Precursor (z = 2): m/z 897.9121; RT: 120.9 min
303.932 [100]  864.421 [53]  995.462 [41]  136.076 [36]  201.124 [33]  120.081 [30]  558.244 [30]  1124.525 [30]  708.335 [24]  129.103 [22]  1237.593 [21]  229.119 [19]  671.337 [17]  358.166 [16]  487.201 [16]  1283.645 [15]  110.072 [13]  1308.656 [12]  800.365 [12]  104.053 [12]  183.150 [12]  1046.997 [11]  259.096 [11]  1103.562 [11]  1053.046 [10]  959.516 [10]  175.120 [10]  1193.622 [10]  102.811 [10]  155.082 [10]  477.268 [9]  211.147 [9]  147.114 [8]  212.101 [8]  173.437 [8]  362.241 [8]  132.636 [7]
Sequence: DLEEALEMGVDW(diox)SLR, probability 85%
Monoisotopic mass: 1793.8142 Da
Precursor error: -2.5 ppm
Bond coverage: 9 of 14
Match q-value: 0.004
Source protein: RNA-splicing ligase RtcB homolog (Rtcb, Q99LF4)
Residues: 167-181
Measured neutral mass: 1793.810 Da
Residues the ladder does not order: D1-L2, G9-V10, D11-L14
What each peak is:
104.053: imm M
175.120: y(1)
201.124: a(2)
229.119: b(2)
358.166: b(3)
487.201: b(4)
558.244: b(5)
671.337: b(6)
708.335: y(5)
800.365: b(7)
864.421: y(7)
995.462: y(8)
1124.525: y(9)
1237.593: y(10)

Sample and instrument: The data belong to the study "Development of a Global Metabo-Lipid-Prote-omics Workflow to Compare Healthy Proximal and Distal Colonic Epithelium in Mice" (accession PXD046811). Source species: Mus musculus. The sample: genotype: wild type; health: healthy. Protein digestion was performed with trypsin. The peptide ions were fragmented by HCD; the mass spectrometer was Q Exactive HF-X.